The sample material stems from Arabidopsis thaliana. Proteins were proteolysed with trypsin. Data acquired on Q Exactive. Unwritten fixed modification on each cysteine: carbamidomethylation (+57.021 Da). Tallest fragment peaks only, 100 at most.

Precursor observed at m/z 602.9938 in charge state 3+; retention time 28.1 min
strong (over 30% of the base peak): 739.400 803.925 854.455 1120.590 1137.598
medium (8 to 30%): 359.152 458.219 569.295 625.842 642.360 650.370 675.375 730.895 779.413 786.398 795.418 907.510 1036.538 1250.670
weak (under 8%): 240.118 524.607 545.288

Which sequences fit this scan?
* VTEQVLTEKEEAFRK: 0.99

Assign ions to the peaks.
458.219 b4; 569.295 y9++; 625.842 y10++; 650.370 y5; 675.375 y11++; 730.895 y12-NH3++; 739.400 y12++; 779.413 y6; 795.418 y13-NH3++; 803.925 y13++; 854.455 y14++; 907.510 y7; 1036.538 y8; 1137.598 y9; 1250.670 y10